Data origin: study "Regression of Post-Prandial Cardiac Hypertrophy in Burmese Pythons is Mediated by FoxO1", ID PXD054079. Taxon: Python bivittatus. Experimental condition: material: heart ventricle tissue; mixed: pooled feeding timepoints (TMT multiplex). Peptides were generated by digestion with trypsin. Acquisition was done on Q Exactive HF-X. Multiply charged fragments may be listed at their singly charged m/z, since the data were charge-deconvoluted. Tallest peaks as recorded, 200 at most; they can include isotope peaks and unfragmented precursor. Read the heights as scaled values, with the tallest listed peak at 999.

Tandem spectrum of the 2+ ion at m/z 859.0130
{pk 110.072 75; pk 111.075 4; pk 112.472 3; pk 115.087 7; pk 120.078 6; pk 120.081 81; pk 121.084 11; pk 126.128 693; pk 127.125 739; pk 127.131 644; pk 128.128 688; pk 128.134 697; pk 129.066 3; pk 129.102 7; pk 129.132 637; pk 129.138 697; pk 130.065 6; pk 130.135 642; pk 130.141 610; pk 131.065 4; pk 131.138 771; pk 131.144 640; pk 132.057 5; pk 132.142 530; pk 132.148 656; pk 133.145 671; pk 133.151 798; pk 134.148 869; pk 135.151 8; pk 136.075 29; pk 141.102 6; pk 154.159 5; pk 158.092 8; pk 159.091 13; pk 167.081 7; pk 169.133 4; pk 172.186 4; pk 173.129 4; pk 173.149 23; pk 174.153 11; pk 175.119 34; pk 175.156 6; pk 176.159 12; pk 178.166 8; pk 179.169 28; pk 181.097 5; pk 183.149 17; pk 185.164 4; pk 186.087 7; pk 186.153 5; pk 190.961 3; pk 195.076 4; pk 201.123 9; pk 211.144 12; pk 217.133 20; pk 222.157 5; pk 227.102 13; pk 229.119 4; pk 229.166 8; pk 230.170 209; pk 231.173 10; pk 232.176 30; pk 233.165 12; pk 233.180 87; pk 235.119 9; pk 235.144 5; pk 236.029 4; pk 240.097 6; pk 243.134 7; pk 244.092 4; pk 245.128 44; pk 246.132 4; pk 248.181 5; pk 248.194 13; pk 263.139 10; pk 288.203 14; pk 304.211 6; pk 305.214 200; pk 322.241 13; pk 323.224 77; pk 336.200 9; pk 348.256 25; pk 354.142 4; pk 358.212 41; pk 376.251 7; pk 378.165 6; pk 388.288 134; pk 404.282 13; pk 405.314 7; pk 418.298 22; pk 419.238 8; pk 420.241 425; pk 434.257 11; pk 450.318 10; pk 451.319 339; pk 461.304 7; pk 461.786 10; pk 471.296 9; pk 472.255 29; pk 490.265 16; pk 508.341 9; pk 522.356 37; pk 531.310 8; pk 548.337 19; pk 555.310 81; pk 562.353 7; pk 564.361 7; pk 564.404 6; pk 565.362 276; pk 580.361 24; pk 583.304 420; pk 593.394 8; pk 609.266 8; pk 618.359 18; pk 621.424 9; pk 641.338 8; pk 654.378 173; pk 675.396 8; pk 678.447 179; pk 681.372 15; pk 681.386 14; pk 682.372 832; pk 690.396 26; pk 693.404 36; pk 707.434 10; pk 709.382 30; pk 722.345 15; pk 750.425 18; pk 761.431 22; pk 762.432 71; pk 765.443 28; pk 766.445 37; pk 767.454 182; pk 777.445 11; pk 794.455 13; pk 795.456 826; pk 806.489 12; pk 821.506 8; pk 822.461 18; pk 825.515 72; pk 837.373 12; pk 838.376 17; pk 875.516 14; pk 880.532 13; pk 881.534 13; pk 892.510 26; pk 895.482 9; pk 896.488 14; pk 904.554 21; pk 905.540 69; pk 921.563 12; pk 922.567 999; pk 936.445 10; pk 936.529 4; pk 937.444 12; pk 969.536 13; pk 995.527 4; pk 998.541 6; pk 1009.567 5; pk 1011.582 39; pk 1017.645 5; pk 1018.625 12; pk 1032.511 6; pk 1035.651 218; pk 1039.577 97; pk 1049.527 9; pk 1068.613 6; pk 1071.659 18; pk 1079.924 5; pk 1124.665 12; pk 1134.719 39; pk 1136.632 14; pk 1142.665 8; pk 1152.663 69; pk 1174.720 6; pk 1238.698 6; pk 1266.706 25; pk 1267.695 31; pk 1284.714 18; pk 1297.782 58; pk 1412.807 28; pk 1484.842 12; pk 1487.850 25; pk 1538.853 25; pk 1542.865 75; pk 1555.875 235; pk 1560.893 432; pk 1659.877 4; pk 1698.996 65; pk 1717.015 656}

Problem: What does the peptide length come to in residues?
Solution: Residues: 9.

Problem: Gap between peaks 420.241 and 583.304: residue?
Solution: Here the gap is 163.063, a match for tyrosine (Y) with its residue mass of 163.063.

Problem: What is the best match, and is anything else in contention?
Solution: (tmtpro)-DYVLPFLNK(tmtpro) - very high, 99%

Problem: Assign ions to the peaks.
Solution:
451.319: y1
565.362: y2
678.447: y3
825.515: y4
922.567: y5
461.786: y5++
1035.651: y6
1134.719: y7
1297.782: y8
420.241: b1
583.304: b2
682.372: b3
795.456: b4
892.510: b5
1039.577: b6
1152.663: b7
1266.706: b8
548.337: y2-NH3
905.540: y5-NH3
1018.625: y6-NH3
777.445: b4-H2O
555.310: a2
654.378: a3
1011.582: a6
1124.665: a7
1717.015: prec
183.149: internal LP-CO
211.144: internal LP
217.133: internal PF-CO
235.144: internal YV-CO
245.128: internal PF
263.139: internal YV
358.212: internal LPF
471.296: internal LPFL
472.255: internal PFLN
120.081: imm(F)
136.075: imm(Y)
305.214: intact tag
126.128: tag reporter
127.125: tag reporter
127.131: tag reporter
128.128: tag reporter
128.134: tag reporter
129.132: tag reporter
129.138: tag reporter
130.135: tag reporter
130.141: tag reporter
131.138: tag reporter
131.144: tag reporter
132.142: tag reporter
132.148: tag reporter
133.145: tag reporter
133.151: tag reporter
134.148: tag reporter
135.151: tag reporter
121.084: imm(F) iso1
246.132: internal PF iso1

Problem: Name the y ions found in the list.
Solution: y1, y2, y3, y4, y5, y6, y7 and y8.

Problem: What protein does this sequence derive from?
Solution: Transport and Golgi organization protein 2 homolog (TANGO2, A0A9F2NC98), residues 215 to 223.

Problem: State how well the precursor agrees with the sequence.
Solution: The m/z calculates to 859.0126, so the error is +0.4 ppm.

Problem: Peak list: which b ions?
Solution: b1, b2, b3, b4, b5, b6, b7 and b8.